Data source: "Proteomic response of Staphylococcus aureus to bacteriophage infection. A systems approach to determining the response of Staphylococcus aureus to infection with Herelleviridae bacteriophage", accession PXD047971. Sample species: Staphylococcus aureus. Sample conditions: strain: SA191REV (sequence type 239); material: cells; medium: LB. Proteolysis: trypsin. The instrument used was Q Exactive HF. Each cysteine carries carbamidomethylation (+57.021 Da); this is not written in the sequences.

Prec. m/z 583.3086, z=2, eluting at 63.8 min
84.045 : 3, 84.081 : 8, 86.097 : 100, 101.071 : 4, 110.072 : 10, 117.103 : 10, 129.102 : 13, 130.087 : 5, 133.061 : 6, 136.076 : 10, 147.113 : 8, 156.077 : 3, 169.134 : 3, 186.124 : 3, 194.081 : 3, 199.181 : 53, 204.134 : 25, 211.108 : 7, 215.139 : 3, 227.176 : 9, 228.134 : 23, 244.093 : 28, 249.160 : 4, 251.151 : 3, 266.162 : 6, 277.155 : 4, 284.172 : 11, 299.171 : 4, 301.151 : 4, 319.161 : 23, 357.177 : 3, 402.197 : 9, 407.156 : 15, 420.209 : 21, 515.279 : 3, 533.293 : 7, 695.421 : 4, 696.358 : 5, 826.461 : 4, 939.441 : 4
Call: LIDQYLTN[Deamidated]GK [0.99]
Theoretical neutral mass: 1164.6027 Da
Precursor mass error: -0.0 ppm
Bonds covered: 7 of 9
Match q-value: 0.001
Neutral mass: 1164.603 Da
Order not shown by the fragments: D3-Q4
Assignments:
L/I immonium: 86.097
a2: 199.181
int DQ: 244.093
y2: 204.134
y3: 319.161
y4: 420.209
int DQY: 407.156
y1-H2O: 129.102
Y immonium: 136.076
b2: 227.176
y4-H2O: 402.197
K-NH3 immonium: 84.081
y1: 147.113
y5: 533.293
y1-NH3: 130.087
y6: 696.358
y8: 939.441
Q immonium: 101.071
y3-H2O: 301.151
int YL-CO: 249.160
int YL: 277.155
Q-NH3 immonium: 84.045
y2-H2O: 186.124
int LT: 215.139
int IDQ: 357.177
y5-H2O: 515.279